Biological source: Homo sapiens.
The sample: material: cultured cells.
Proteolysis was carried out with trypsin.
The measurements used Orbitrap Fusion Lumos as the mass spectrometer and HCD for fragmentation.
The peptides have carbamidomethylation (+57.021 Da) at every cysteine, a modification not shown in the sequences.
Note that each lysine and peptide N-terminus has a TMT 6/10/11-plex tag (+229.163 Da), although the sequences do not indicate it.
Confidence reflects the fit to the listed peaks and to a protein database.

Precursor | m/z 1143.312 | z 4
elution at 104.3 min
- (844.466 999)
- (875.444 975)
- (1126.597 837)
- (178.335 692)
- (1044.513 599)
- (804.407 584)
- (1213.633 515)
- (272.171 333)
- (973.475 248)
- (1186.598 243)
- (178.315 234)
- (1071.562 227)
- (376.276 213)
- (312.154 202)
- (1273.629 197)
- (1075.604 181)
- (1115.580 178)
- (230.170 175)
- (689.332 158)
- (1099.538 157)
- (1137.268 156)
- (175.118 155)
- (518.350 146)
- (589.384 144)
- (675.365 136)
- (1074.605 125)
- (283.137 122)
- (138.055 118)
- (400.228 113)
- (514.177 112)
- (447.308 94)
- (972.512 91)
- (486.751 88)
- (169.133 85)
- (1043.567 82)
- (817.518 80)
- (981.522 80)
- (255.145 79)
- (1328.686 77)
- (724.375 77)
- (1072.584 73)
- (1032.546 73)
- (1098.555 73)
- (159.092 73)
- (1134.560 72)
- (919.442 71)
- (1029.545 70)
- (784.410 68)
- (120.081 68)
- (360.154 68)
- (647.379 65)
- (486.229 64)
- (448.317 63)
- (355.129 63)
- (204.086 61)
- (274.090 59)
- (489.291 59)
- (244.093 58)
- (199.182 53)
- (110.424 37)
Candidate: TGTWEAPVDSSTSGLEQDVAQLNIAEQNWSPGQPSFLQPR, good
PTMs: only the fixed ones
Calculated mass: 4569.2251 Da
Share of listed intensity explained: 54%
Backbone bonds with an ion: 14 of 39
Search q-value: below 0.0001
Source protein: Protein CASC3 (CASC3, O15234)
Residues: 448-487
Species: Homo sapiens
Neutral mass: 4569.219 Da
Residues whose order the peaks leave open: T1-T3, P7-V8, S11-W29, G32-Q33, P34-L37
Peak identities: immonium F 120.081 | immonium W 159.092 | y1 175.118 | whole tag 230.170 | QD internal 244.093 | y2-NH3 255.145 | y2 272.171 | PVD internal 312.154 | y3 400.228 | b3 489.291 | b4 675.365 | b5 804.407 | y7 844.466 | b6 875.444 | y9 1029.545 | a8 1043.567 | b8 1071.562 | y10 1126.597 | b9 1186.598 | y11 1213.633 | b10 1273.629